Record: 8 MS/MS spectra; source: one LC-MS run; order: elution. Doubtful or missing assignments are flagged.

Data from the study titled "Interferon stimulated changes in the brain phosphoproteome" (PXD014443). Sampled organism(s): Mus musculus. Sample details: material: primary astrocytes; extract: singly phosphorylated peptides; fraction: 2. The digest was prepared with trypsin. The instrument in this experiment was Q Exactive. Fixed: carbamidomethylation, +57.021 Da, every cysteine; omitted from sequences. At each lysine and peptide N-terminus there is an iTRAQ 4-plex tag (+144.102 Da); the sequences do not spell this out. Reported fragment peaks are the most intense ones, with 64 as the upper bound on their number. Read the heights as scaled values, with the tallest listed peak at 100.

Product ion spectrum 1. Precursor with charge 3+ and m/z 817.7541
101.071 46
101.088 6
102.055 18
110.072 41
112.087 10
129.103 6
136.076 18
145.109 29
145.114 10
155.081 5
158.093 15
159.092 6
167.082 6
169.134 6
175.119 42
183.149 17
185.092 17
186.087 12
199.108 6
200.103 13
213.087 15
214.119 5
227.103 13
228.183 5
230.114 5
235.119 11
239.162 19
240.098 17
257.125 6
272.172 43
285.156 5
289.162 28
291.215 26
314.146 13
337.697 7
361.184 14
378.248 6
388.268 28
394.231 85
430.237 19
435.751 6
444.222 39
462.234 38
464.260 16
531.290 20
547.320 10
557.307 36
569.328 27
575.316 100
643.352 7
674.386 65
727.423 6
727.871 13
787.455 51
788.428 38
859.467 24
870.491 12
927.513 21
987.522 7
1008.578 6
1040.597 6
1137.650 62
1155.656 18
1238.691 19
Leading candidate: SETLVNAQQTPLGT(+79.97)PKENR, probability 0.99
Explained peaks:
  101.071 imm(Q)
  102.055 imm(E)
  112.087 imm(R-NH3)
  145.109 intact tag
  158.093 y(1)-NH3
  175.119 y(1)
  186.087 int NA
  199.108 int TP
  200.103 int AQ
  214.119 int VN
  230.114 int QT
  257.125 int QQ
  285.156 int VNA
  289.162 y(2)
  314.146 int NAQ
  361.184 b(2)
  394.231 y(5)++
  435.751 y(6)-H3PO4++
  444.222 b(3)-H2O
  462.234 b(3)
  464.260 y(7)-H3PO4++
  547.320 a(4)
  557.307 b(4)-H2O
  569.328 y(9)-H3PO4++
  575.316 b(4)
  674.386 b(5)
  787.455 y(5)
  788.428 b(6)
  859.467 b(7)
  870.491 y(6)-H3PO4
  927.513 y(7)-H3PO4
  987.522 b(8)
  1040.597 y(8)-H3PO4
  1137.650 y(9)-H3PO4
  1238.691 y(10)-H3PO4

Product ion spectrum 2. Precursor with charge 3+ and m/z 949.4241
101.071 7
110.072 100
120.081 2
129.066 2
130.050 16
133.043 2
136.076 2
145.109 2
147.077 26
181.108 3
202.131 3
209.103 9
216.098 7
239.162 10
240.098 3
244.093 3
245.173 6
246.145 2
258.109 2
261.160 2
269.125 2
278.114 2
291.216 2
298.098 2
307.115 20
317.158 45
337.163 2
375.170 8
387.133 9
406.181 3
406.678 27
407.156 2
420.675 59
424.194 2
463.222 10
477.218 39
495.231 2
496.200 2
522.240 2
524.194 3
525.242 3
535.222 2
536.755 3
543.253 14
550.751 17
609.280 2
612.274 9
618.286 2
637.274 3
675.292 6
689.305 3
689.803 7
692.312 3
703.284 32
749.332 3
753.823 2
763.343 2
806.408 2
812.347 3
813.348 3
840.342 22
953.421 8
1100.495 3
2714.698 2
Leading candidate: GDPECHLFYNEQQETGGAHAQSVQ, probability 0.90
Explained peaks:
  101.071 imm(Q)
  110.072 imm(H)
  120.081 imm(F)
  129.066 y(1)-H2O
  130.050 y(1)-NH3
  133.043 imm(C(cam))
  136.076 imm(Y)
  145.109 intact tag
  147.077 y(1)
  181.108 int AH-CO
  202.131 b(1)
  209.103 int AH
  216.098 int QS
  240.098 int EQ-H2O
  244.093 int NE
  246.145 y(2)
  258.109 int EQ
  261.160 int LF
  278.114 int YN
  298.098 int CH
  317.158 b(2)
  337.163 int HAQ
  387.133 int PEC
  407.156 int YNE
  420.675 b(6)++
  424.194 int HAQS
  477.218 b(7)++
  524.194 int PECH
  525.242 b(4)-H2O
  543.253 b(4)
  550.751 b(8)++
  637.274 int PECHL
  675.292 a(5)
  689.305 b(10)++
  703.284 b(5)
  753.823 b(11)++
  812.347 a(6)
  813.348 a(6) 13C
  840.342 b(6)
  953.421 b(7)
  1100.495 b(8)

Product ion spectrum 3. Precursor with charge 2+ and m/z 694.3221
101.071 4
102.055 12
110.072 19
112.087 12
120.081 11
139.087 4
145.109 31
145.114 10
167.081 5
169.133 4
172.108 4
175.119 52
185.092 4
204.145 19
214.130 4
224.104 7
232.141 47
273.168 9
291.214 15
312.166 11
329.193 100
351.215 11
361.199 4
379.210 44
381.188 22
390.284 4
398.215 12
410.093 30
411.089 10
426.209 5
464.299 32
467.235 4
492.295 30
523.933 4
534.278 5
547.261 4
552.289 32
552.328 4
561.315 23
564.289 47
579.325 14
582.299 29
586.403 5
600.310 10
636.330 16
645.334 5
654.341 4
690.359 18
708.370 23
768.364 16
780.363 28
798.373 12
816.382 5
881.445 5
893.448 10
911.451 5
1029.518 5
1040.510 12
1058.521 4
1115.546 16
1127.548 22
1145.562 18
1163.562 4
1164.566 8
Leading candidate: SFLSEPSS(+79.97)PGR, probability 0.95
Explained peaks:
  102.055 imm(E)
  112.087 imm(R-NH3)
  120.081 imm(F)
  145.109 intact tag
  167.081 int PS-H2O
  175.119 y(1)
  185.092 int PS
  204.145 a(1)
  214.130 y(2)-H2O
  232.141 b(1)
  312.166 y(3)-NH3
  329.193 y(3)
  351.215 a(2)
  361.199 b(2)-H2O
  379.210 b(2)
  398.215 y(4)-H3PO4
  464.299 a(3)
  492.295 b(3)
  561.315 b(4)-H2O
  579.325 b(4)
  582.299 y(6)-H3PO4
  645.334 prec-H3PO4++
  690.359 b(5)-H2O
  708.370 b(5)
  798.373 y(8)-H3PO4
  911.451 y(9)-H3PO4
  1058.521 b(9)-H3PO4
  1115.546 b(10)-H3PO4

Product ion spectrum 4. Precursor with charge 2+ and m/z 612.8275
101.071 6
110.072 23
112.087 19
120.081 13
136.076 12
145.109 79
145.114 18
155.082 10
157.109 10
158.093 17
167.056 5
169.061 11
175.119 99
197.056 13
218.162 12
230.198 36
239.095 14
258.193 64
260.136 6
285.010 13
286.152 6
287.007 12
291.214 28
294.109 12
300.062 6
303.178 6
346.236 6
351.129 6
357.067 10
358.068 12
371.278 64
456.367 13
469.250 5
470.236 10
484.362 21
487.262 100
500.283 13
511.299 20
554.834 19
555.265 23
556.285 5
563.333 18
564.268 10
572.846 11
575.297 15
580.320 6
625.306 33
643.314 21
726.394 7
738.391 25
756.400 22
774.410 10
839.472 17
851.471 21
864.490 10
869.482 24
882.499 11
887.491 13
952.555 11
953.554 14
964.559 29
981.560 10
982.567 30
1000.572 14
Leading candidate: LIISS(+79.97)PSQR, probability 0.95
Explained peaks:
  101.071 imm(Q)
  112.087 imm(R-NH3)
  145.109 intact tag
  157.109 y(1)-H2O
  158.093 y(1)-NH3
  175.119 y(1)
  230.198 a(1)
  258.193 b(1)
  286.152 y(2)-NH3
  303.178 y(2)
  371.278 b(2)
  456.367 a(3)
  469.250 y(4)-H2O
  470.236 y(4)-NH3
  484.362 b(3)
  487.262 y(4)
  556.285 y(5)-H3PO4
  643.314 y(6)-H3PO4
  738.391 b(5)
  756.400 y(7)-H3PO4
  869.482 y(8)-H3PO4
  952.555 b(8)-H3PO4

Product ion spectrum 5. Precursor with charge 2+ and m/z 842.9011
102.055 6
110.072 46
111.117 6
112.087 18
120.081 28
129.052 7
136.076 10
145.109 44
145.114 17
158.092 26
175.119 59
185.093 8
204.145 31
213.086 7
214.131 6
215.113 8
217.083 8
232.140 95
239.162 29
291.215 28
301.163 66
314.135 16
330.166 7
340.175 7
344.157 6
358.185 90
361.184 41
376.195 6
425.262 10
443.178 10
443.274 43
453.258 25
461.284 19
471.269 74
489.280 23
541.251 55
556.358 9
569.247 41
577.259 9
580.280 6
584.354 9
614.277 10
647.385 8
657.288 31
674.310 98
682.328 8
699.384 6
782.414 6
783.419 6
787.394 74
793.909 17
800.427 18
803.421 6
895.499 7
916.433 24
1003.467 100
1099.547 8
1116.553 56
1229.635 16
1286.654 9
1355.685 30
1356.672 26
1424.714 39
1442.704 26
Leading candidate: SS(+79.97)GLISELPSEEGR, probability 0.75; or S(+79.97)SGLISELPSEEGR, probability 0.20
The peaks do not settle the modification site.
Explained peaks (best match):
  102.055 imm(E)
  112.087 imm(R-NH3)
  145.109 intact tag
  158.092 y(1)-NH3
  175.119 y(1)
  185.093 int PS
  204.145 a(1)
  214.131 y(2)-H2O
  215.113 y(2)-NH3
  217.083 int SE
  232.140 b(1)
  301.163 b(2)-H3PO4
  314.135 int PSE
  330.166 int ISE
  344.157 y(3)-NH3
  358.185 b(3)-H3PO4
  361.184 y(3)
  443.178 int PSEE
  471.269 b(4)-H3PO4
  541.251 a(4)
  569.247 b(4)
  577.259 y(5)
  584.354 b(5)-H3PO4
  657.288 y(6)-NH3
  674.310 y(6)
  682.328 b(5)
  787.394 y(7)
  793.909 prec-H3PO4++
  800.427 b(7)-H3PO4
  916.433 y(8)
  1003.467 y(9)
  1116.553 y(10)
  1229.635 y(11)
  1286.654 y(12)
  1355.685 b(12)-H3PO4

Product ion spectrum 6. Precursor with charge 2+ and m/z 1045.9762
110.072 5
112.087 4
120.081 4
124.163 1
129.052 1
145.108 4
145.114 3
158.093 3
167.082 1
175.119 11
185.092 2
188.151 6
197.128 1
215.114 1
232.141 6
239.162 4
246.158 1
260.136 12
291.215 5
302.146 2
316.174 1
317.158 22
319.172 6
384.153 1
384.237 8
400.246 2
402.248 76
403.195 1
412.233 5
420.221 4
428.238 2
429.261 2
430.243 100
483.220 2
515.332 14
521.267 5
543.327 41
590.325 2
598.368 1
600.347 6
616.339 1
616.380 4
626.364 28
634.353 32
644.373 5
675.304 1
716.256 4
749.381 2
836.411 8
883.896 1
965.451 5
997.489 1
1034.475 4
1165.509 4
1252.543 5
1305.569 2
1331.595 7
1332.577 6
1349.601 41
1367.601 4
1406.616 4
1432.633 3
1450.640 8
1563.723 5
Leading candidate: DGLLTPSMS(+79.97)ESDLTTSGR, probability 0.80; or DGLLTPS(+79.97)MSESDLTTSGR, probability 0.20
The peaks do not settle the modification site.
Explained peaks (best match):
  112.087 imm(R-NH3)
  145.108 intact tag
  158.093 y(1)-NH3
  167.082 int PS-H2O
  175.119 y(1)
  185.092 int PS
  215.114 y(2)-NH3
  232.141 y(2)
  260.136 b(1)
  302.146 y(3)-NH3
  317.158 b(2)
  319.172 y(3)
  402.248 a(3)
  403.195 y(4)-NH3
  412.233 b(3)-H2O
  420.221 y(4)
  430.243 b(3)
  515.332 a(4)
  521.267 y(5)
  543.327 b(4)
  616.339 y(6)-H2O
  616.380 a(5)
  626.364 b(5)-H2O
  634.353 y(6)
  644.373 b(5)
  675.304 y(13)-H3PO4++
  749.381 y(7)
  836.411 y(8)
  965.451 y(9)
  1034.475 y(10)-H3PO4
  1165.509 y(11)-H3PO4
  1252.543 y(12)-H3PO4
  1349.601 y(13)-H3PO4
  1450.640 y(14)-H3PO4
  1563.723 y(15)-H3PO4

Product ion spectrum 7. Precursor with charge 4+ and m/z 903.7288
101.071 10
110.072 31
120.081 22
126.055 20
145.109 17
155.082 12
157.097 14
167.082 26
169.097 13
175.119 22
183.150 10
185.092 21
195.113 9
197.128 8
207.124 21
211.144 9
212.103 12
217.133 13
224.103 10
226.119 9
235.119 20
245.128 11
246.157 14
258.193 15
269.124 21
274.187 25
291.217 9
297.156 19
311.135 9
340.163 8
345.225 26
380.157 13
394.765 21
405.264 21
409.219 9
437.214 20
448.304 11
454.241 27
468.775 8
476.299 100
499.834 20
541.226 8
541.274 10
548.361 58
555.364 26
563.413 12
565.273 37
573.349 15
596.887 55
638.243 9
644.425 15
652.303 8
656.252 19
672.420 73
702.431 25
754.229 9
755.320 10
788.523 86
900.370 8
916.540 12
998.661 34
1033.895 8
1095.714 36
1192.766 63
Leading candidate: LFAPVPFPSGSTEDVS(+79.97)PGGGPAQPPPLPQKK, probability 0.45; or LFAPVPFPS(+79.97)GSTEDVSPGGGPAQPPPLPQKK, probability 0.20; or LFAPVPFPSGS(+79.97)TEDVSPGGGPAQPPPLPQKK, probability 0.15; or LFAPVPFPSGST(+79.97)EDVSPGGGPAQPPPLPQKK, probability 0.05
The peaks do not settle the modification site.
Explained peaks (best match):
  101.071 imm(Q)
  120.081 imm(F)
  145.109 intact tag
  155.082 int PG
  157.097 int PS-CO
  167.082 int PS-H2O
  169.097 int AP
  183.150 int PL-CO
  185.092 int PS
  195.113 int PP
  197.128 int PV
  211.144 int PL
  212.103 int PGG
  217.133 int PF-CO
  226.119 int QP
  245.128 int PF
  258.193 b(1)
  269.124 int PGGG
  274.187 y(1)-NH3
  291.217 y(1)
  297.156 int PAQ
  394.765 y(4)++
  405.264 b(2)
  437.214 int PGGGPA
  448.304 a(3)
  476.299 b(3)
  499.834 y(6)++
  548.361 y(7)++
  563.413 y(2)
  573.349 b(4)
  596.887 y(8)++
  644.425 a(5)
  672.420 b(5)
  788.523 y(4)
  916.540 b(7)
  998.661 y(6)
  1095.714 y(7)
  1192.766 y(8)

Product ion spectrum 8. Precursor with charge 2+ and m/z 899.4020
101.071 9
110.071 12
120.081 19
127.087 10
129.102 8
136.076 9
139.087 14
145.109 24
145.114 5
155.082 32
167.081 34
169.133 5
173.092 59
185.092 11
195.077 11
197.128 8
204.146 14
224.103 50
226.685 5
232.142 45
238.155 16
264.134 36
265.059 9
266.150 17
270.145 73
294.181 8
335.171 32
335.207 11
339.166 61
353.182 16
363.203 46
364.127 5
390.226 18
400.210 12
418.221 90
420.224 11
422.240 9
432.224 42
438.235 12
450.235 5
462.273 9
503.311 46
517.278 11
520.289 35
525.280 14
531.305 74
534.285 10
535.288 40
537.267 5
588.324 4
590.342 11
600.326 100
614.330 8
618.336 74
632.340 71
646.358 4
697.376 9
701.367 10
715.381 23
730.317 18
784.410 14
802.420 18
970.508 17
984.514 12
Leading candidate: SWLSPSVS(+79.97)PPVS(+79.97)PGP, probability 0.98
Explained peaks:
  145.109 intact tag
  155.082 y(2)-H2O
  167.081 int SP-H2O
  169.133 int PV-CO
  173.092 y(2)
  185.092 int SP
  197.128 int PV
  204.146 a(1)
  232.142 b(1)
  265.059 int S(+79.97)P
  270.145 y(3)
  294.181 int PPV
  339.166 y(4)-H3PO4
  364.127 int VS(+79.97)P
  390.226 a(2)
  400.210 b(2)-H2O
  418.221 b(2)
  438.235 y(5)-H3PO4
  503.311 a(3)
  531.305 b(3)
  535.288 y(6)-H3PO4
  590.342 a(4)
  600.326 b(4)-H2O
  618.336 b(4)
  632.340 y(7)-H3PO4
  697.376 b(5)-H2O
  730.317 y(7)
  784.410 b(6)-H2O
  802.420 b(6)
  970.508 b(8)-H3PO4